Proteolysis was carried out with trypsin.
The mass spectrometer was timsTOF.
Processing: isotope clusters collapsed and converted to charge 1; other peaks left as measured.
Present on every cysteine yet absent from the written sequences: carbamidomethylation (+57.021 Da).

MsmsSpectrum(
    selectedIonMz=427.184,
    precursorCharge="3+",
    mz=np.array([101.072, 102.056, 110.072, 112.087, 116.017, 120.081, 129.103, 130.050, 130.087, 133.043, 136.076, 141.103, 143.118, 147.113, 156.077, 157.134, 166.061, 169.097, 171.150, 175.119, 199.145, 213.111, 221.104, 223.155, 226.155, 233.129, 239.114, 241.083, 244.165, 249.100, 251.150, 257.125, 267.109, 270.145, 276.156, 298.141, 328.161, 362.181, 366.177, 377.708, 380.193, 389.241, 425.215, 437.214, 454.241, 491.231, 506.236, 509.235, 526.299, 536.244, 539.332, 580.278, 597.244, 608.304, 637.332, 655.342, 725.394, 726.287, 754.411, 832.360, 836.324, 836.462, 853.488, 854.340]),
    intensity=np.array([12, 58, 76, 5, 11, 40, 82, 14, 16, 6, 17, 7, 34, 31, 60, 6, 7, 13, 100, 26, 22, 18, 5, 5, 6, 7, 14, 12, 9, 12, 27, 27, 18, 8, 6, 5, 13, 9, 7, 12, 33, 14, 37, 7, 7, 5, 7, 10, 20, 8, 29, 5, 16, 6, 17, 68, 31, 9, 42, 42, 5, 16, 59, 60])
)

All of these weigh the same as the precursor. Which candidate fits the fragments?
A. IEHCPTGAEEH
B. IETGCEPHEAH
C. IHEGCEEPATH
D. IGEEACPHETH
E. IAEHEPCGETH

Choose C, IHEGCEEPATH. Ion types: b and y; matched: 2 for A, 1 for B, 10 for C, 2 for D and 3 for E.

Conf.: near certain
Fragment assignments:
mz,ion
102.06,immonium E
110.07,immonium H
133.04,immonium C(cam)
156.08,y1
213.11,y4(2+)
223.16,a2
239.11,y2-18
251.15,b2
257.13,y2
270.15,PAT internal
298.14,EPA internal
328.16,y3
362.18,b3-18
380.19,b3
425.22,y4
437.21,b4
536.24,y5-18
597.24,b5
726.29,b6